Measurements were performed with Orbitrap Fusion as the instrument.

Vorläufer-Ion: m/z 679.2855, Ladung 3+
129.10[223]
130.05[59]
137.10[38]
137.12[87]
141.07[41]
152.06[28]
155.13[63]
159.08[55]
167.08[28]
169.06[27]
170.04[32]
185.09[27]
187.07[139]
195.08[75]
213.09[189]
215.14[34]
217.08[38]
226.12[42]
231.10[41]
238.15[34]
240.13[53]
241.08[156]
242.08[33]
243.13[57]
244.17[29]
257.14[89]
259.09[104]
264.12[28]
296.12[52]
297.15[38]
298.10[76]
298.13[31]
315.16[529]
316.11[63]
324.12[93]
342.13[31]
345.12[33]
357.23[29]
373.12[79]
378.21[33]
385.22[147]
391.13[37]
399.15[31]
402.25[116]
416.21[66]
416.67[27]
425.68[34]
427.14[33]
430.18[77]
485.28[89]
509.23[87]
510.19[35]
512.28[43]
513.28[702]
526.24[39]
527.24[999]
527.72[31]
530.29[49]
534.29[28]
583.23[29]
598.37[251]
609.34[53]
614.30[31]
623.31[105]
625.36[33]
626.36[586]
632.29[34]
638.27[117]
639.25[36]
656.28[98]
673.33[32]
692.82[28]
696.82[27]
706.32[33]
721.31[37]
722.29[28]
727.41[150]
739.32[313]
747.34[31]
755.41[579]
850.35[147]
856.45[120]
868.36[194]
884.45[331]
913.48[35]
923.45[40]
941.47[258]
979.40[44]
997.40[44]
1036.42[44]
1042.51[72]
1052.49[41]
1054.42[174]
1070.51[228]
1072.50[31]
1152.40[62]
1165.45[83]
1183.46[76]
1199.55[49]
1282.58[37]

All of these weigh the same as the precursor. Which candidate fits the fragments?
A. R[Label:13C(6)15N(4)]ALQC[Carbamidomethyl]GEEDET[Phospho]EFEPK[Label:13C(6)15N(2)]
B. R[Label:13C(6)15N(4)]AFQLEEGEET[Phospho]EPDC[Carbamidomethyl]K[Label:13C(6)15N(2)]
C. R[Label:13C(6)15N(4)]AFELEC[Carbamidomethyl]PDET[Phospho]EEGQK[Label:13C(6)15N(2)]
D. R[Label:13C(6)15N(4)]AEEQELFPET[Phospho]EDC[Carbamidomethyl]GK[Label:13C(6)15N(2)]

B; R[Label:13C(6)15N(4)]AFQLEEGEET[Phospho]EPDC[Carbamidomethyl]K[Label:13C(6)15N(2)].

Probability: 0.99
Marked peaks:
* 155.13 = y1
* 315.16 = y2
* 430.18 = y3
* 527.24 = y4
* 264.12 = y4++
* 656.28 = y5
* 1152.40 = y9
* 238.15 = b2
* 385.22 = b3
* 513.28 = b4
* 257.14 = b4++
* 626.36 = b5
* 755.41 = b6
* 378.21 = b6++
* 884.45 = b7
* 941.47 = b8
* 1070.51 = b9
* 1199.55 = b10
* 137.12 = y1-H2O
* 297.15 = y2-H2O
* 298.13 = y2-NH3
* 509.23 = y4-H2O
* 638.27 = y5-H2O
* 639.25 = y5-NH3
* 739.32 = y6-H3PO4
* 868.36 = y7-H3PO4
* 997.40 = y8-H3PO4
* 1054.42 = y9-H3PO4
* 527.72 = y9-H3PO4++
* 1183.46 = y10-H3PO4
* 609.34 = b5-NH3
* 923.45 = b8-H2O
* 1052.49 = b9-H2O
* 706.32 = b12-H3PO4++
* 357.23 = a3
* 485.28 = a4
* 598.37 = a5
* 727.41 = a6
* 856.45 = a7
* 913.48 = a8
* 1042.51 = a9
* 159.08 = internal-EG-CO
* 169.06 = internal-EG-H2O
* 185.09 = internal-PD-CO
* 187.07 = internal-EG
* 213.09 = internal-PD
* 215.14 = internal-LE-CO
* 231.10 = internal-EE-CO
* 241.08 = internal-EE-H2O
* 243.13 = internal-LE
* 259.09 = internal-EE
* 298.10 = internal-EEG-H2O
* 316.11 = internal-EEG
* 324.12 = internal-EPD-H2O
* 342.13 = internal-EPD
* 373.12 = internal-PDC[Carbamidomethyl]